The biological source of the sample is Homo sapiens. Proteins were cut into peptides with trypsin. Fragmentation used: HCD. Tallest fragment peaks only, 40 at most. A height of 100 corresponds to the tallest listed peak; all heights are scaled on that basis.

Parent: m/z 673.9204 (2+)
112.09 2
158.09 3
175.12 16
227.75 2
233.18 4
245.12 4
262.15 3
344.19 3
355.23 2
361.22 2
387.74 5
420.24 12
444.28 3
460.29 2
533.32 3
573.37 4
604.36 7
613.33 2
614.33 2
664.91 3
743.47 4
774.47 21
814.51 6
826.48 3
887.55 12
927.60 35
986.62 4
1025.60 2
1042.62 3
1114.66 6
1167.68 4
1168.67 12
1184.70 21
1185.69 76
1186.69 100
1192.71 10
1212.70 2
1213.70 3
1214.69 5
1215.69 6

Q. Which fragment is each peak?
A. 175.12: y1, 262.15: y2, 361.22: y3, 460.29: y4, 573.37: y5, 743.47: y7, 814.51: y8, 927.60: y9, 420.24: b1, 533.32: b2, 604.36: b3, 774.47: b5, 887.55: b6, 986.62: b7, 158.09: y1-NH3, 245.12: y2-NH3, 344.19: y3-NH3, 664.91: p-H2O^2+, 355.23: int(LAAV), 112.09: imm(R-NH3)

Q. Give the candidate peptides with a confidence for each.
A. (+304.21)-DLAAVLVVSR
Conf.: 0.99

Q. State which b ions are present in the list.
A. b1, b2, b3, b5, b6 and b7.

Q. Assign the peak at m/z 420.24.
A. Ion: b1. m/z: 420.24. Corresponds to the first residue (D), charge 1+.

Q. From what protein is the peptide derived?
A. NACHT, LRR and PYD domains-containing protein 2 (NLRP2, Q9NX02), residues 859 to 868.

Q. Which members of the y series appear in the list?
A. y1, y2, y3, y4, y5, y7, y8 and y9.